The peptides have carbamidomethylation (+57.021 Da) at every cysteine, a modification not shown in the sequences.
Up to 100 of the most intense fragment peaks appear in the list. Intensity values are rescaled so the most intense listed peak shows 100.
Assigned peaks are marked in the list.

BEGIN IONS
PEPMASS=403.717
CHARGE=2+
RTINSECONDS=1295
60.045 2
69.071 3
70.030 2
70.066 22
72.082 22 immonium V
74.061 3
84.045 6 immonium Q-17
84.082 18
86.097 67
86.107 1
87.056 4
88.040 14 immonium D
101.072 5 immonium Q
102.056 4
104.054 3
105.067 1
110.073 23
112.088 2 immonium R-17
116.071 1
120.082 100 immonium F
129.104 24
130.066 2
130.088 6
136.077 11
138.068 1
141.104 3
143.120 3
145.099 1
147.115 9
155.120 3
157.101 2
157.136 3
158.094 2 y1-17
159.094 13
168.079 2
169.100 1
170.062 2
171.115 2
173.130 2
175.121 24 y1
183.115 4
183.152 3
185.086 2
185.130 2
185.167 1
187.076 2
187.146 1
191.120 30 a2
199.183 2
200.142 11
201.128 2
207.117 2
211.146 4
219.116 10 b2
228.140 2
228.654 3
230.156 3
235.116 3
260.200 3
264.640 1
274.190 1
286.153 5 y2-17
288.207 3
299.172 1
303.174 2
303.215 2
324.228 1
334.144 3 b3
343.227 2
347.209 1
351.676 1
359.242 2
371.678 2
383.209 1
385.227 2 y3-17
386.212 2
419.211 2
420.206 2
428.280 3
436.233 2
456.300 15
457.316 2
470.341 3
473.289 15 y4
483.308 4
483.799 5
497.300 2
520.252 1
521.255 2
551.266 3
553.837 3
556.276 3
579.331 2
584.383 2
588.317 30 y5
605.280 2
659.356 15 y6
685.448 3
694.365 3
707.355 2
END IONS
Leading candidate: FADAVQR (confidence 95%)
Modified residues: none; Chemical formula: C35H55N11O11; Calculated mass: 805.4083 Da; Bond coverage: 4 of 6; From protein: Far upstream element-binding protein 2 (KHSRP, Q92945); Species: Homo sapiens; Measured neutral mass: 805.419 Da

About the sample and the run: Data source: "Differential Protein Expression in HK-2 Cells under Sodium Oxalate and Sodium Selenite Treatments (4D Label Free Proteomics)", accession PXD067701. The biological material was derived from Homo sapiens. Sample details: strain: HK-2; material: cells. The digestion used trypsin. MS2 spectra: HCD, acquired on Q Exactive.